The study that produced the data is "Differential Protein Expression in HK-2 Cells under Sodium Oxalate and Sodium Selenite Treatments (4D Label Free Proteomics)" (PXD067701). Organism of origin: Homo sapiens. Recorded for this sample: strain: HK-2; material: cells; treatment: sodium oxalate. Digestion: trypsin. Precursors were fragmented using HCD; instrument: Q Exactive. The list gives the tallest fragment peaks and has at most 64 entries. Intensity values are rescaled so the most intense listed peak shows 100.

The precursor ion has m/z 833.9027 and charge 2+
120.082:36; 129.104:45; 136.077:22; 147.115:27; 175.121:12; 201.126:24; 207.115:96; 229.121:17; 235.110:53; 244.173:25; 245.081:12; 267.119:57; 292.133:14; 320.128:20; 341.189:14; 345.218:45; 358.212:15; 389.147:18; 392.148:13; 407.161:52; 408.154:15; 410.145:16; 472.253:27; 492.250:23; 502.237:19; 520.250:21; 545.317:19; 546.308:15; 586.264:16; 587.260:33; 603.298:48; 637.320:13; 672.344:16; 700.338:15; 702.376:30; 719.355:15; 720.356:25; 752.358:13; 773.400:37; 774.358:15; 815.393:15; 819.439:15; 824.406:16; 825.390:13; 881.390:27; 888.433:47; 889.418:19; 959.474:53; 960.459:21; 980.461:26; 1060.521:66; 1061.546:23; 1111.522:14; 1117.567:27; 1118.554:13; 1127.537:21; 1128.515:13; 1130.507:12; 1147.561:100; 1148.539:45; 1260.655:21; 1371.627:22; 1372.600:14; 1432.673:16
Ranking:
1. SFGDLSTADAVMNNPK	0.99
Mods: none; Elemental formula: C70H111N19O26S; Precursor mass error: +14.4 ppm; Bonds covered: 14 of 15; Source protein: Hemoglobin subunit beta (HBB, P02070); Taxon: Bos taurus; Precursor neutral mass: 1665.791 Da; Cleavage: one end was not made by the enzyme; Stretches of unproven order: S1-F2
Fragment assignments: imm F at 120.082, y1-H2O at 129.104, y1 at 147.115, int(LS) at 201.126, a2 at 207.115, int(DL) at 229.121, b2 at 235.110, y2 at 244.173, b3 at 292.133, int(FGD) at 320.128, y3-NH3 at 341.189, y3 at 358.212, b4-H2O at 389.147, b4 at 407.161, y4 at 472.253, a5 at 492.250, b5-H2O at 502.237, b5 at 520.250, y5-NH3 at 586.264, y5 at 603.298, y6 at 702.376, y7 at 773.400, precursor-NH3(2+) at 825.390, y8 at 888.433, y9 at 959.474, y10 at 1060.521, y11-NH3 at 1130.507, y11 at 1147.561, y12 at 1260.655, y14 at 1432.673